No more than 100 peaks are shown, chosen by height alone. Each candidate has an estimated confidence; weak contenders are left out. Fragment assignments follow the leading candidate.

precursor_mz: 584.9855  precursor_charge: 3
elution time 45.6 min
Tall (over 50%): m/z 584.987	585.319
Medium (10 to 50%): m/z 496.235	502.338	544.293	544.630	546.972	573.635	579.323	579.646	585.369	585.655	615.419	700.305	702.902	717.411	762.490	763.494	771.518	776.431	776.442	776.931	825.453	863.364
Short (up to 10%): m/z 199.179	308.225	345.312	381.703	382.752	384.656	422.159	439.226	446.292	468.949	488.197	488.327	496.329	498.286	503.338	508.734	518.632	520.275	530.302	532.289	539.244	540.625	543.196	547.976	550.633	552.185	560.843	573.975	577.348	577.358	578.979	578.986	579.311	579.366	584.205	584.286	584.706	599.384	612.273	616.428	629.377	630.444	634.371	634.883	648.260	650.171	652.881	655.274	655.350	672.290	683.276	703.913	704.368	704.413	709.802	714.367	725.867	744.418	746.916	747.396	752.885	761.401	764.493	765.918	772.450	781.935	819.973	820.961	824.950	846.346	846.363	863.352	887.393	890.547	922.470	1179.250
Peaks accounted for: y4 (502.34) | y5 +I (615.42) | y6 +F (762.49) | y10++ (634.37) | y11++ +H (702.90) | y12++ +F (776.44) | y13+++ +S (546.97) | b6 (700.31) | b7 +Y (863.36) | b8++ +K (496.24) | b11++ +FIR (704.37) | b6-NH3 (683.28) | b7-NH3 (846.35) | prec-H2O+++ (578.98) | prec+++ (584.99) | y4 isotope (503.34) | prec-H2O+++ isotope (579.31) | prec+++ isotope (585.32) | prec+++ 2nd isotope (585.66) | y5 isotope (616.43) | y6 isotope (763.49) | y6 2nd isotope (764.49)
Possible peptides:
1. NSFHDVYKFIRLLT, secure
Modified residues: none; Elemental formula: C83H125N21O21; Monoisotopic mass: 1751.9359 Da; Precursor error: -0.7 ppm; Share of listed intensity explained: 40%; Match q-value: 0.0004; Protein match: Kynureninase (Kynu, Q9CXF0)

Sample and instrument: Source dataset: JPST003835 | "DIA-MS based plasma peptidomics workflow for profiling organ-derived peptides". The analysed material came from Mus musculus. Conditions of this sample: material: liver; extract: endogenous peptide extract. The spectra come from peptides that were not subjected to protease digestion. MS used: timsTOF HT.